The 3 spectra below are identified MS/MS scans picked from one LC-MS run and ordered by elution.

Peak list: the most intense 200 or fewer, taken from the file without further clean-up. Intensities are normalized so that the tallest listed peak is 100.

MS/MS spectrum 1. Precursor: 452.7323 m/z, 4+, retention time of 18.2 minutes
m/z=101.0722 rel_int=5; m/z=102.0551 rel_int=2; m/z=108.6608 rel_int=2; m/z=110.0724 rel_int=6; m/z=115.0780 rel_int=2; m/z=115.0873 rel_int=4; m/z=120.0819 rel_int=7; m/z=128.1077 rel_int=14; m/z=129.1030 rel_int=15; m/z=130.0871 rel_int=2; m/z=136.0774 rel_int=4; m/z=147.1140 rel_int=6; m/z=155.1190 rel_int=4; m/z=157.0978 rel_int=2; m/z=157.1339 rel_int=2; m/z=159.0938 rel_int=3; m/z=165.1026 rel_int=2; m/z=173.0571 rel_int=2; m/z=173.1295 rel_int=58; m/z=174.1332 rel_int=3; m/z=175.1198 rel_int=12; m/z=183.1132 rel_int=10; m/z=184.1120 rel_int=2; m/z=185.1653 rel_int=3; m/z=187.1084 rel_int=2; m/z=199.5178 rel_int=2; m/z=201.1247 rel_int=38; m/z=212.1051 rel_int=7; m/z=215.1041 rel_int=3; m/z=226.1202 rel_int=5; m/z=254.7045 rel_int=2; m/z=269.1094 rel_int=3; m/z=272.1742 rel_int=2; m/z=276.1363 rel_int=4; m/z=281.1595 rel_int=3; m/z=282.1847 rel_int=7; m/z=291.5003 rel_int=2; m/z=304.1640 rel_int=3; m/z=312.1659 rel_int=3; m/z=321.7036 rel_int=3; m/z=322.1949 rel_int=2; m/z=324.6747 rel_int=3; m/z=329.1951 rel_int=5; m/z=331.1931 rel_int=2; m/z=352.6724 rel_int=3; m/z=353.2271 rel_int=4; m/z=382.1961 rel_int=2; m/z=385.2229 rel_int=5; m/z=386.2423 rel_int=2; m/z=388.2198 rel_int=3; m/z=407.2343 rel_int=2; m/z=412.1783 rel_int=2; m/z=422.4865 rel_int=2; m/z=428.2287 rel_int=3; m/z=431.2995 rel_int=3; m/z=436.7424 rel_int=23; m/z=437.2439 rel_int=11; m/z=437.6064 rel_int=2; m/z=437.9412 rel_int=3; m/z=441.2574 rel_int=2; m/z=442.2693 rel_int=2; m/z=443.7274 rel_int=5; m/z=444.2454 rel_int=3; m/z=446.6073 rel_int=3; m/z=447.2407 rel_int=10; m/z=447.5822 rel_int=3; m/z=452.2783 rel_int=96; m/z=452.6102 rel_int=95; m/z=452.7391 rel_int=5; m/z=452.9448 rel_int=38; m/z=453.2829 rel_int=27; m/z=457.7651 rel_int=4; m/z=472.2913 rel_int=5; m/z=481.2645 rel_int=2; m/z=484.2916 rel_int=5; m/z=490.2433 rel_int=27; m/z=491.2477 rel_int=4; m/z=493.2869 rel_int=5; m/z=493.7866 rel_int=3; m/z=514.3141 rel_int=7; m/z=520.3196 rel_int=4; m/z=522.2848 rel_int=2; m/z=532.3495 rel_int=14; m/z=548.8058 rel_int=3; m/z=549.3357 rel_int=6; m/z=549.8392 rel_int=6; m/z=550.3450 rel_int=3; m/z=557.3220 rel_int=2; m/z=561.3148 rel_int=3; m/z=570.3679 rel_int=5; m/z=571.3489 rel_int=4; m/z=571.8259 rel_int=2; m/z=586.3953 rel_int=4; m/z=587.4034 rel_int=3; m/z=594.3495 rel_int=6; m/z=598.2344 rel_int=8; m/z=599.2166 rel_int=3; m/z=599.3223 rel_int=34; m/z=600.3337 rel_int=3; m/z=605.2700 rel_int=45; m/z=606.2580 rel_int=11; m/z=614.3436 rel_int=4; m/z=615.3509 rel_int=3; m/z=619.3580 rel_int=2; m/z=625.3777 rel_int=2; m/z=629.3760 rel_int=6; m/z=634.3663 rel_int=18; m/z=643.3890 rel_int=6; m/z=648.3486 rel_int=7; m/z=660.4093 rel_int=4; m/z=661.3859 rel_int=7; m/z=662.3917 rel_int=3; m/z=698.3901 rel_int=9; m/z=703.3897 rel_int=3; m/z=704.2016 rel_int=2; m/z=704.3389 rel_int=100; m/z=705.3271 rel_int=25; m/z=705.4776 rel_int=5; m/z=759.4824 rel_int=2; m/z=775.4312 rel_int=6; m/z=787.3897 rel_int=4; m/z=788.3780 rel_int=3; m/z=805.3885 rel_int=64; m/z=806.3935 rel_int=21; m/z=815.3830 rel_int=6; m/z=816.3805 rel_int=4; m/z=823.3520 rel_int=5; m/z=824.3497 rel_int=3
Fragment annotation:
m/z 175.12: y1 +R
m/z 329.20: y3 +PG
m/z 165.10: y3 2+
m/z 514.31: y5 +GK
m/z 661.39: y6 +F
m/z 331.19: y6 2+
m/z 775.43: y7 +N
m/z 388.22: y7 2+
m/z 436.74: y8 2+ +P
m/z 291.50: y8 3+
m/z 493.29: y9 2+ +I
m/z 557.32: y10 2+ +Q
m/z 447.24: y12 3+ +EP
m/z 598.23: b5
m/z 823.35: b7 +PQ
m/z 412.18: b7 2+
m/z 312.17: y3-NH3
m/z 428.23: y8-NH3 2+
m/z 548.81: y10-NH3 2+
m/z 101.07: Imm-Q
m/z 102.06: Imm-E
m/z 110.07: Imm-H
m/z 120.08: Imm-F
m/z 437.24: y8 2+ M+1
m/z 493.79: y9 2+ M+1
m/z 662.39: y6 M+1
m/z 824.35: b7 M+1
Possible peptides:
  AMHEEPQIPNFGKPGR [0.90]
Bonds covered: 10 of 15
Likely co-fragmented peptide: RIDVDVQTGKVK/3 at m/z 453.27, with y1 147.11, b3 385.22, y4 431.30, b4 484.29, y5 532.35, b5 599.32, y6 660.41, b6 698.39, y7 759.48

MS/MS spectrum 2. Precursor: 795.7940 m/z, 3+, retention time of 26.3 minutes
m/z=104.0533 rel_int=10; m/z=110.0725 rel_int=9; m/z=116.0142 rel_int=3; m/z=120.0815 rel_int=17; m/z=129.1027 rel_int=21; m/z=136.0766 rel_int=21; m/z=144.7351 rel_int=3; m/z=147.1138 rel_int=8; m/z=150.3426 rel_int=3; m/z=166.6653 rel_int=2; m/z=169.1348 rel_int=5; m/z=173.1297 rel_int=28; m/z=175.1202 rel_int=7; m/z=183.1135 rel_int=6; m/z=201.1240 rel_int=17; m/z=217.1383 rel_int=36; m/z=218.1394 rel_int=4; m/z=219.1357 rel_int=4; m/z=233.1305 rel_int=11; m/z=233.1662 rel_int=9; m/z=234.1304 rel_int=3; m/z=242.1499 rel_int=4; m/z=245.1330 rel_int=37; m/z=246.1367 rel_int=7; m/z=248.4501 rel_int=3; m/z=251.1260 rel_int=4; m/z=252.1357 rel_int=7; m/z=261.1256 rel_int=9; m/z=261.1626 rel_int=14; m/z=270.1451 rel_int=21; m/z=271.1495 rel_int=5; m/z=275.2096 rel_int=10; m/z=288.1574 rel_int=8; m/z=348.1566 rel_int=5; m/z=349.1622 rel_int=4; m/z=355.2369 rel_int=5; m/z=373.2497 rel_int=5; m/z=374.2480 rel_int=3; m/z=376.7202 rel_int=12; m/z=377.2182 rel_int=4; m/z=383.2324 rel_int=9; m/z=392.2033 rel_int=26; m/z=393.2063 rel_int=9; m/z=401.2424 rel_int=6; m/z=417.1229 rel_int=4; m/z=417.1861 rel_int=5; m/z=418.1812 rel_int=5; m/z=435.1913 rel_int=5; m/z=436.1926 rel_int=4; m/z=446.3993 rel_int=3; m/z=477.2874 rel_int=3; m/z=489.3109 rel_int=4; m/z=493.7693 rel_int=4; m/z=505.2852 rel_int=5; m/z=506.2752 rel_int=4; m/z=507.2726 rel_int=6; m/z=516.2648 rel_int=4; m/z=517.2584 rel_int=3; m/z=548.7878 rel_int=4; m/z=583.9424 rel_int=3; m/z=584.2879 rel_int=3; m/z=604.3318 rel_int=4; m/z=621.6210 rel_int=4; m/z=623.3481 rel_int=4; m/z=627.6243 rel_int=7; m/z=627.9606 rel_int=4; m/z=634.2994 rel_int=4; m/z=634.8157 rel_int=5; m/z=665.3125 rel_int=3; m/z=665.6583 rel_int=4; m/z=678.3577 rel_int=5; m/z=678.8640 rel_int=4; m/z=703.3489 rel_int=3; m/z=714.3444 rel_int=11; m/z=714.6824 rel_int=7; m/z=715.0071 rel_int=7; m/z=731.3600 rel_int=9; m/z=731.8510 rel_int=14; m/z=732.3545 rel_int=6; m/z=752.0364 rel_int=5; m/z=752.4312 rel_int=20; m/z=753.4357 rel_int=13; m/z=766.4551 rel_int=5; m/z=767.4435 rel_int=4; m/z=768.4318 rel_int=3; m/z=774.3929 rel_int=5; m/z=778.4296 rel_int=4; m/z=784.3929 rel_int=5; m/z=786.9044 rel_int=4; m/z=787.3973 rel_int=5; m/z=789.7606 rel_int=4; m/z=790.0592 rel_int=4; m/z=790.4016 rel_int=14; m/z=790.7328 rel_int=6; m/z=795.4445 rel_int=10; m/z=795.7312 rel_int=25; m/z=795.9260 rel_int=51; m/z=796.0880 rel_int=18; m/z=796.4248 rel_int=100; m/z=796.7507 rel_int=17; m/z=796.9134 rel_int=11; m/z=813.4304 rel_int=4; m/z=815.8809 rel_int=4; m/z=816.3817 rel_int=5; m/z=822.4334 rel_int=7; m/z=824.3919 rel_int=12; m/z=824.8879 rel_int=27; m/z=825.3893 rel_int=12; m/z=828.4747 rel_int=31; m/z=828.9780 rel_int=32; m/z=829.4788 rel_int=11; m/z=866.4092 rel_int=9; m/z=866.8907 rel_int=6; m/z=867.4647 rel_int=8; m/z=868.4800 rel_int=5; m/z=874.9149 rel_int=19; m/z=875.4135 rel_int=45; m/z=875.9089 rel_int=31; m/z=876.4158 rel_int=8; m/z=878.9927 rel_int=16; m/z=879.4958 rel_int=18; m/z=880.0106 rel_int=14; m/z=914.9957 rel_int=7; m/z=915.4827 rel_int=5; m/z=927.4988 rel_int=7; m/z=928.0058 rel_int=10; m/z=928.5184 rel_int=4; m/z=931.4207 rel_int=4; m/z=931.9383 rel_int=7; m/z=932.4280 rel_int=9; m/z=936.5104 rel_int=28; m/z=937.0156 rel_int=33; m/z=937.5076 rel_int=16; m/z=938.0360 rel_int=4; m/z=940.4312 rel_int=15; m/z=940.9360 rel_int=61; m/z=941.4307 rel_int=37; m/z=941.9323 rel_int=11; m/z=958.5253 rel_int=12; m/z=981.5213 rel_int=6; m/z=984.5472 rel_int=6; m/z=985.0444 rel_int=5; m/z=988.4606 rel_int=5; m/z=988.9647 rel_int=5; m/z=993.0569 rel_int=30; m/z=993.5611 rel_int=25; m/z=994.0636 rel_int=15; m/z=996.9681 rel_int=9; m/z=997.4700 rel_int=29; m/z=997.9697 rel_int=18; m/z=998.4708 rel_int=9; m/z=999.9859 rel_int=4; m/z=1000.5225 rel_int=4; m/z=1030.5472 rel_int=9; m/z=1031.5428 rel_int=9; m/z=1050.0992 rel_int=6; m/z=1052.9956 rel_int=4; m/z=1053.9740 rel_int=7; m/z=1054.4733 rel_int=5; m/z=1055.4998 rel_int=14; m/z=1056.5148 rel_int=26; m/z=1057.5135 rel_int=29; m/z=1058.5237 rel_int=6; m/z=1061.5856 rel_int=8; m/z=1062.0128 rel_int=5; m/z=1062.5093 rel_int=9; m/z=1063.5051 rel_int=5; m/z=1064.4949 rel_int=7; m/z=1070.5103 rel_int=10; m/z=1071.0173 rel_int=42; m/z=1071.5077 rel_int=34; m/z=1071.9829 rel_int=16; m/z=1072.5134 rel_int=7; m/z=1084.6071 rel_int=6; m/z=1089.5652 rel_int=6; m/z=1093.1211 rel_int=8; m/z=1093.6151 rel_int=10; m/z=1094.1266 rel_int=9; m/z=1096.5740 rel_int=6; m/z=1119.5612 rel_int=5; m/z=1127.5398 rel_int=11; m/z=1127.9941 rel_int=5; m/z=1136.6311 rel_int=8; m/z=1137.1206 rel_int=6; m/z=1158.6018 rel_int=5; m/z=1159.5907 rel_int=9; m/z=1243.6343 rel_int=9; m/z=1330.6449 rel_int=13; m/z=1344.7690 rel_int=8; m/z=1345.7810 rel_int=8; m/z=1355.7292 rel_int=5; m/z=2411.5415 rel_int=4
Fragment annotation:
m/z 147.11: y1 +K
m/z 275.21: y2 +K
m/z 489.31: y4 +VD
m/z 604.33: y5 +D
m/z 1344.77: y12
m/z 828.47: y15 2+ +PTI
m/z 878.99: y16 2+ +T
m/z 936.51: y17 2+ +D
m/z 993.06: y18 2+ +L
m/z 1093.12: y20 2+ +SL
m/z 1136.63: y21 2+ +S
m/z 201.12: b2 +LS
m/z 288.16: b3 +S
m/z 401.24: b4 +L
m/z 129.10: y1-H2O
m/z 928.01: y17-NH3 2+
m/z 984.55: y18-NH3 2+
m/z 1084.61: y20-NH3 2+
m/z 183.11: b2-H2O
m/z 270.15: b3-H2O
m/z 383.23: b4-H2O
m/z 173.13: a2
m/z 373.25: a4
m/z 271.15: b3-H2O M+1
m/z 828.98: y15 2+ M+1
m/z 829.48: y15 2+ M+2
m/z 879.50: y16 2+ M+1
m/z 937.02: y17 2+ M+1
m/z 985.04: y18-NH3 2+ M+1
m/z 993.56: y18 2+ M+1
m/z 994.06: y18 2+ M+2
m/z 1093.62: y20 2+ M+1
m/z 1345.78: y12 M+1
Possible peptides:
  LSSLLDTPTITGLNKQVDVDKK [0.90]
Bonds covered: 12 of 21

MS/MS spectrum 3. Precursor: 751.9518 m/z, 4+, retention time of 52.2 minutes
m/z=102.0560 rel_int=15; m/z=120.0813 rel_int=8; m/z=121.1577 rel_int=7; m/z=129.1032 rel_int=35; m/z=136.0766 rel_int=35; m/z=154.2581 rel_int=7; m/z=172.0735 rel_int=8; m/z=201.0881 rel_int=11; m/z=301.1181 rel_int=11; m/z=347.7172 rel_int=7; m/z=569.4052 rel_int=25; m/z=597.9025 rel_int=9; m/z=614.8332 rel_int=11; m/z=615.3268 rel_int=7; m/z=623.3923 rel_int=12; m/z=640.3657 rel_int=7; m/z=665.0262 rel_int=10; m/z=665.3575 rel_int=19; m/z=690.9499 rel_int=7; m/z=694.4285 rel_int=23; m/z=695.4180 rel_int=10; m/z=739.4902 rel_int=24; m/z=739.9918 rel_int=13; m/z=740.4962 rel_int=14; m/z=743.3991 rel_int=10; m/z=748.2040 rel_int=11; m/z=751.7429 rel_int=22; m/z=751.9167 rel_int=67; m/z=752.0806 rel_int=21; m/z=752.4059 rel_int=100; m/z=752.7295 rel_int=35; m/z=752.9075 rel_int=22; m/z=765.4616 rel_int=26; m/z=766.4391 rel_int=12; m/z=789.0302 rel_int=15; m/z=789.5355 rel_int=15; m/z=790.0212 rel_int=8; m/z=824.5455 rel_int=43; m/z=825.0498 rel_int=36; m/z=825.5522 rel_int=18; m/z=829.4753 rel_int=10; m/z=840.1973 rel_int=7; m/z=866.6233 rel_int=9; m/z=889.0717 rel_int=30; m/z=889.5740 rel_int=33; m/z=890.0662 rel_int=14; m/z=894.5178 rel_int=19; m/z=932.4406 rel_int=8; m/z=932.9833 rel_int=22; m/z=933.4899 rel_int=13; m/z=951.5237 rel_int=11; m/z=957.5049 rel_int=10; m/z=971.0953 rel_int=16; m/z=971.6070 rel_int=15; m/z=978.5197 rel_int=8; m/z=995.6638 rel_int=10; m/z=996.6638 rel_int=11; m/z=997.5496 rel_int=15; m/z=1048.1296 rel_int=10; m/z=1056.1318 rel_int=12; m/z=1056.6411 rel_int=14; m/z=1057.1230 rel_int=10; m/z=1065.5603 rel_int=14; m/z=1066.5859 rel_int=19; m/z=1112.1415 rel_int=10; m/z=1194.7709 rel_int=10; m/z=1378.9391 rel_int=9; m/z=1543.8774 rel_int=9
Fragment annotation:
m/z 569.41: y5
m/z 866.62: y8 +LAL
m/z 995.66: y9 +E
m/z 1194.77: y11 +AK
m/z 597.90: y11 2+
m/z 739.49: y14 2+ +VAL
m/z 789.03: y15 2+ +V
m/z 824.55: y16 2+ +A
m/z 889.07: y17 2+ +E
m/z 1056.13: y20 2+ +GNY
m/z 623.39: b6
m/z 694.43: b7 +A
m/z 347.72: b7 2+
m/z 765.46: b8 +A
m/z 894.52: b9 +E
m/z 951.52: b10 +G
m/z 1065.56: b11 +N
m/z 614.83: b12 2+ +Y
m/z 129.10: y1-H2O
m/z 1112.14: y21-NH3 2+
m/z 932.98: b19-NH3 2+
m/z 172.07: internal GN
m/z 201.09: internal AE
m/z 301.12: internal EGN
m/z 102.06: Imm-E
m/z 136.08: Imm-Y
m/z 739.99: y14 2+ M+1
m/z 740.50: y14 2+ M+2
m/z 789.54: y15 2+ M+1
m/z 825.05: y16 2+ M+1
m/z 825.55: y16 2+ M+2
m/z 889.57: y17 2+ M+1
m/z 933.49: b19-NH3 2+ M+1
m/z 996.66: y9 M+1
m/z 1056.64: y20 2+ M+1
Possible peptides:
  KPLLGNAAEGNYEAVVALAKELALPVILK [0.90]
Bonds covered: 14 of 28

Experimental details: The sample was sourced from Acididesulfobacillus acetoxydans. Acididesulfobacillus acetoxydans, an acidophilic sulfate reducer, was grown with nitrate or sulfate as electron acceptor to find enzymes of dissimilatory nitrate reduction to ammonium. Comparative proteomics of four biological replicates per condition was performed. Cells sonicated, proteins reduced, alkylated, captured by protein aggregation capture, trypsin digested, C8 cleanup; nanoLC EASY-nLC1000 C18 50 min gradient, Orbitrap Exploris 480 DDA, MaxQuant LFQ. Recorded for this sample: strain: DSM 29876; material: cells; medium: anoxic basal medium with glycerol and yeast extract; time: mid-exponential phase; treatment: nitrate as electron acceptor (20 mM nitrate). Protease used: trypsin. MS/MS on Orbitrap Exploris 480, fragmentation by HCD.